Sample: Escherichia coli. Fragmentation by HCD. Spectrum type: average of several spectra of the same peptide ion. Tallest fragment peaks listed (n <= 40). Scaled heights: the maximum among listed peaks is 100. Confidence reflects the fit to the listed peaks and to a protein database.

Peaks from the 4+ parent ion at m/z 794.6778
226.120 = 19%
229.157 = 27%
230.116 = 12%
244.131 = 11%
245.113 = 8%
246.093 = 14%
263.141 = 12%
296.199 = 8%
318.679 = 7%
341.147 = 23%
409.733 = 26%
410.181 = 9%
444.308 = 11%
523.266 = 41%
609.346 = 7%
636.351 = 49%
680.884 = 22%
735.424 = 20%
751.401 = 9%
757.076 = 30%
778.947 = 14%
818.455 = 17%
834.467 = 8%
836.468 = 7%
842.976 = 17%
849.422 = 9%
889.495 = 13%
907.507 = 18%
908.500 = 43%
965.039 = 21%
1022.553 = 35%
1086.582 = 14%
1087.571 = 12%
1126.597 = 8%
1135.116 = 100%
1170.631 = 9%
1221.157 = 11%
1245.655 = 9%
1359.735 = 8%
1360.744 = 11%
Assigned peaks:
y3+	444.308
y13++	778.947
y14++	842.976
y15++	908.500
y16++	965.039
y17++	1022.553
y18++	1086.582
y19++	1135.116
y19+++	757.076
y20++	1170.631
y21++	1221.157
b4+	410.181
b5+	523.266
b6+	636.351
b6++	318.679
b7+	735.424
b8+	836.468
b9+	907.507
b13+	1360.744
y14-NH3++	834.467
y19-NH3++	1126.597
b8-H2O+	818.455
b8-H2O++	409.733
b9-H2O+	889.495
int PQ	226.120
int PQD	341.147
Putative peptide: HSNALIVTAPQDIMQSLQSVIEQLDIRR
ID confidence: very likely
Other contenders: none
Mods: none; Molecular formula: C136H231N41O44S; Monoisotopic mass: 3174.6819 Da; Explained intensity: 78%; Residues whose order the peaks leave open: H1-A4, S16-D25, I26-R28